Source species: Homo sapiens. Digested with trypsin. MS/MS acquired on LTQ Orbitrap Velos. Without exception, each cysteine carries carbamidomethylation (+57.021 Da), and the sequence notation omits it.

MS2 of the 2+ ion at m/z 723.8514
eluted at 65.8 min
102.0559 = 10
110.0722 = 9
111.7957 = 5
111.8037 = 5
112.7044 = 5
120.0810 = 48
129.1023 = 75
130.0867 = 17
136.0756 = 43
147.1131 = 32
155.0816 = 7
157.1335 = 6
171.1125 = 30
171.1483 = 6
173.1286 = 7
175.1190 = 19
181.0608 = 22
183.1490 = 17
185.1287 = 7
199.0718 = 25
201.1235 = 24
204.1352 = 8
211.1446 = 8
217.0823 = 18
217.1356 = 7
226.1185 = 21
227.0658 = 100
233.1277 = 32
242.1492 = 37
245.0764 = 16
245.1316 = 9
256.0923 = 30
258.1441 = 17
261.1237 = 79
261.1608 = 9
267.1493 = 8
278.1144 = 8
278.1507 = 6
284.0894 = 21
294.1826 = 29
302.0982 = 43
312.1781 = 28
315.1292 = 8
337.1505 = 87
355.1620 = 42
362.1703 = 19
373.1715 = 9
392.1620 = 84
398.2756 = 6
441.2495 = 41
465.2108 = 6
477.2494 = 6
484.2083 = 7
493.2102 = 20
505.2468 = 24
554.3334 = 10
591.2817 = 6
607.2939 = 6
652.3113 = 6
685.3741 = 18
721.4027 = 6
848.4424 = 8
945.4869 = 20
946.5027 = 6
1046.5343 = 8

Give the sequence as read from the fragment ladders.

The precursor m/z of 723.8514 at charge 2+ translates to a neutral mass of 1445.688 Da.

y ladder from the C-terminus, baseline water + proton = 19.018:
y1 147.1131: +128.0953 = K
y2 294.1826: +147.0695 = F
y3 441.2495: +147.0669 = F
y4 554.3334: +113.0839 = L/I
y5 685.3741: +131.0407 = M
y6 848.4424: +163.0683 = Y
y7 945.4869: +97.0445 = P
y8 1046.5343: +101.0474 = T
Taking the last y ion from MH+ leaves 400.16 = a gap of unknown composition

Here is the b series, read from the N-terminus and starting from a proton (1.007):
b2 245.0764: +244.0691 = a gap that fits D + E, or M(+15.99) + P (order open)
b3 302.0982: +57.0218 = G

From b 302.0982, y 1046.5343 and the neutral mass: 99.07 = V

Result: (244.0691 Da)GVTPYMLFFK, incomplete where a mass is shown. Leu and Ile weigh the same, so both are written L.

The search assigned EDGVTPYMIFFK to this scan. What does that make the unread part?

ED accounts for the 244.0691 gap (calc. 244.070).
Calculated mass 1445.690 Da; observed 1445.688 Da.

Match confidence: almost certain
Fragment assignments:
102.0559	a1
120.0810	F immonium
129.1023	y1-H2O
130.0867	y1-NH3
136.0756	Y immonium
147.1131	y1
217.0823	a2
227.0658	b2-H2O
245.0764	b2
258.1441	internal-GVT
284.0894	b3-H2O
294.1826	y2
302.0982	b3
362.1703	internal-TPY
373.1715	internal-DGVT
392.1620	internal-PYM
441.2495	y3
484.2083	b5-H2O
493.2102	internal-TPYM
505.2468	internal-PYMI
554.3334	y4
652.3113	internal-PYMIF
685.3741	y5
848.4424	y6
945.4869	y7
1046.5343	y8